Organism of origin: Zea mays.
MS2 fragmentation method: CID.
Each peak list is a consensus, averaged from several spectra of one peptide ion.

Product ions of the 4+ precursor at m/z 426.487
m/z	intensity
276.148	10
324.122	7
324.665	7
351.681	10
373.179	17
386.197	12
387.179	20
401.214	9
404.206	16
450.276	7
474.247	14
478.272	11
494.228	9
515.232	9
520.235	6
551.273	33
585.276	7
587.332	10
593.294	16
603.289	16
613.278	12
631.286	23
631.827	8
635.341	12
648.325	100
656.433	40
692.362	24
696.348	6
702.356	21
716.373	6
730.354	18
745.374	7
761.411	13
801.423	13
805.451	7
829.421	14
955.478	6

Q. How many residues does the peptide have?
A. The peptide has 15 residues.

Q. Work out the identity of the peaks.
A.
m/z 276.148: y2 +EK
m/z 404.206: y3 +Q
m/z 551.273: y4 +F
m/z 648.325: y5 +P
m/z 324.665: y5++
m/z 761.411: y6 +L
m/z 955.478: y8 +GH
m/z 631.827: y11++ +HGL
m/z 696.348: y12++ +E
m/z 635.341: b6
m/z 805.451: b8 +LG
m/z 386.197: y3-H2O
m/z 387.179: y3-NH3
m/z 631.286: y5-NH3
m/z 324.122: internal-EHG
m/z 373.179: internal-PFQ

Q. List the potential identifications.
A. LVVEHGLGHLPFQEK (very strong, 99%)

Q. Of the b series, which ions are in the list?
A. b6 and b8.